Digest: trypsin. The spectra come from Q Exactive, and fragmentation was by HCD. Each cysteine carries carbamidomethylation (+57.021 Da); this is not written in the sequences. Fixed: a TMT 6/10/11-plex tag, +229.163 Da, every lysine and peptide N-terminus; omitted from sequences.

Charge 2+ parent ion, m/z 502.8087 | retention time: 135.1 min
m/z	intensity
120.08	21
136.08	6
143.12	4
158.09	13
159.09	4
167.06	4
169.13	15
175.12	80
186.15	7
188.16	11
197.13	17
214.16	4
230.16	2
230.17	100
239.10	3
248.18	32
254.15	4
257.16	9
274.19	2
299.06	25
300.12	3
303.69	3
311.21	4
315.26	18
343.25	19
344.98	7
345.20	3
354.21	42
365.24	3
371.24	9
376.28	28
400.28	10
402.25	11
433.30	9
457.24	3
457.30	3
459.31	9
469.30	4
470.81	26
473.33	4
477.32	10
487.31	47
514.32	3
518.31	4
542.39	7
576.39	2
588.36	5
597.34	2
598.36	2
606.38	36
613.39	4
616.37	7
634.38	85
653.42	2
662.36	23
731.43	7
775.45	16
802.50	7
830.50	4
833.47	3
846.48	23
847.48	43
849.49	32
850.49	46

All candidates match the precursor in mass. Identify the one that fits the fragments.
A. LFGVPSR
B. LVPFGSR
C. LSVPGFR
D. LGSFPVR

The answer is LGSFPVR, option D.

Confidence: 99%
Interpreted peaks: imm(F) at 120.08, y1-NH3 at 158.09, int PV-CO at 169.13, y1 at 175.12, int PV at 197.13, tag ion at 230.17, y2-NH3 at 257.16, y2 at 274.19, a1 at 315.26, b1 at 343.25, y3-NH3 at 354.21, y3 at 371.24, b2 at 400.28, a3 at 459.31, b3-H2O at 469.30, b3 at 487.31, y4 at 518.31, a4 at 606.38, b4-H2O at 616.37, b4 at 634.38, y6 at 662.36, b5 at 731.43, a6 at 802.50, b6 at 830.50